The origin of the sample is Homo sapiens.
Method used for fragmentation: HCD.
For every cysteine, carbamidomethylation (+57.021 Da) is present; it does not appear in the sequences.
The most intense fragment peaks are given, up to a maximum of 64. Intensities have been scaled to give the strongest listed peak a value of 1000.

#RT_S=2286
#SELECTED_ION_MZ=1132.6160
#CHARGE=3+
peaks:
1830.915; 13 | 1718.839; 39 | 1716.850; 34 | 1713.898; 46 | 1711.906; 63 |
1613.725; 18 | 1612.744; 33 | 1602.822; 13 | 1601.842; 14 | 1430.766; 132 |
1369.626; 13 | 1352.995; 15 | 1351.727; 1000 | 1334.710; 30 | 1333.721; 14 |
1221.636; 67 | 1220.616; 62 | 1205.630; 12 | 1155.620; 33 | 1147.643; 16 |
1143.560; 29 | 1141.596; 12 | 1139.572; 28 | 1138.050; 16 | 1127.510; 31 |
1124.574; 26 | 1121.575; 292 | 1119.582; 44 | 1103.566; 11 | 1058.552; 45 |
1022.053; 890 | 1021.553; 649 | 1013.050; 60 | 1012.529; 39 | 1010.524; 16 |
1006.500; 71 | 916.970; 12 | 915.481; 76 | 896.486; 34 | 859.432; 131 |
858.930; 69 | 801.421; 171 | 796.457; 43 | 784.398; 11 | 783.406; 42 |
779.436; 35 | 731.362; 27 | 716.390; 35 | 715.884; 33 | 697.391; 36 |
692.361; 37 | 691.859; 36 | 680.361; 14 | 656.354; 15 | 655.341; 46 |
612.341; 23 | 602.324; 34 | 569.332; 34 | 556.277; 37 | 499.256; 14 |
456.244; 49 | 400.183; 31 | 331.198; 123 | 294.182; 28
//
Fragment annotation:
y3	331.198
y5	602.324
y6	731.362
y7	859.432
y8	1006.500
y9	1119.582
y10	1220.616
y11	1333.721
y12	1430.766
y12^2	715.884
y14	1601.842
y14^2	801.421
y15	1716.850
y15^2	858.930
y16^2	915.481
y18^2	1021.553
y18-H2O^2	1012.529
y18-NH3^2	1013.050
int IN[+0.9840]GN	400.183
y12^2 isotope	716.390
y18^2 isotope	1022.053
Suggested sequence: GKFHGTVKAENGKLVIN[+0.9840]GNPITIFQERDPSK [0.85]; something else [0.15]
Theoretical neutral mass: 3394.7997 Da
Precursor error: +7.8 ppm
Protein: Glyceraldehyde-3-phosphate dehydrogenase (GAPDH, P04406)
Residues: 54-84
Observed mass: 3394.826 Da
Order not fixed by the main ion series: G1-K13, L14-V15, G18-N19, R27-D28, P29-K31